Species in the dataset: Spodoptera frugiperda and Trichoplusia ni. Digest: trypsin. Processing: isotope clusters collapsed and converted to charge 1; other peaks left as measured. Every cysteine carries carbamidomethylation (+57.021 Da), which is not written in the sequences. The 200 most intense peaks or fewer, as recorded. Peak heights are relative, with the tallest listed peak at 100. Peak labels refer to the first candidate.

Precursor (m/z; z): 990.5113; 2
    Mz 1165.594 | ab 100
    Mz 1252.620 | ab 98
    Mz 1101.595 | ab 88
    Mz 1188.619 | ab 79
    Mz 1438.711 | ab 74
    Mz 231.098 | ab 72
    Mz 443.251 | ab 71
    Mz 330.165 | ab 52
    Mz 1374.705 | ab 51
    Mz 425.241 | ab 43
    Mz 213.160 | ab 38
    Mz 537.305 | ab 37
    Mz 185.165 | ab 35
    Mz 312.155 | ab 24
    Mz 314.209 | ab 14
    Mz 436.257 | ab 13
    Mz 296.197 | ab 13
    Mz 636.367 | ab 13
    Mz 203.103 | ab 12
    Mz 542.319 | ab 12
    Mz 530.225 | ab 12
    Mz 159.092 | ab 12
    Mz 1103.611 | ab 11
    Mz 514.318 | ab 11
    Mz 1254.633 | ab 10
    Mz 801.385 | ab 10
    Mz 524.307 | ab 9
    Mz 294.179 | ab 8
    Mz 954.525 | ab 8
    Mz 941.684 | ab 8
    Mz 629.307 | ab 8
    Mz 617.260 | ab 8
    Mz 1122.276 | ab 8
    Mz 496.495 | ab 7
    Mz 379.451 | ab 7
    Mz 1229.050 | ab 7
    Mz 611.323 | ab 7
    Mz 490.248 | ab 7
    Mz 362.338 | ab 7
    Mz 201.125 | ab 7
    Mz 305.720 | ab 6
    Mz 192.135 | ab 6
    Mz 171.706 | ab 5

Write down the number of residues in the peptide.
18 amino acid residues.

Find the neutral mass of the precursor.
The neutral mass is 1979.008 Da, from (m/z − 1.00728) × 2.

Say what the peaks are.
159.092,imm W
185.165,a(2)
201.125,int(VT)
203.103,int(TE-CO)
213.160,b(2)
231.098,int(TE)
294.179,y(2)
296.197,b(3)-H2O
312.155,int(VTE-H2O)
314.209,b(3)
330.165,int(VTE)
425.241,b(4)-H2O
436.257,y(4)
443.251,b(4)
524.307,b(5)-H2O
530.225,int(PDM[Oxidation]GL)
537.305,y(5)
542.319,b(5)
636.367,y(6)
1101.595,y(11)-CH4SO
1165.594,y(11)
1252.620,y(12)
1374.705,y(13)-CH4SO
1438.711,y(13)

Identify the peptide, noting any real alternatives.
LVTEVWSPDM[Oxidation]GLVTAAFK
Match confidence: 99%